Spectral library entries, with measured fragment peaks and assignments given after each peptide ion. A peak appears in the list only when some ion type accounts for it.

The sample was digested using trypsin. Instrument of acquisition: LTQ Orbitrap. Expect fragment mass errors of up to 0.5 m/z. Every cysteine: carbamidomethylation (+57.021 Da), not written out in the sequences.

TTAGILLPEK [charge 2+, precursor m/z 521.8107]
175.11(27) = a2+
203.13(32) = b2+
373.23(217) = y3+
426.30(58) = b5-H2O+
444.34(128) = b5+
486.33(373) = y4+
512.90(999) = precursor-H2O++
557.50(224) = b6+
599.38(263) = y5+
670.47(142) = b7+
712.57(35) = y6+
769.51(95) = y7+
770.71(25) = y7+ iso1
840.56(259) = y8+
896.55(43) = b9+
Confidence: 99%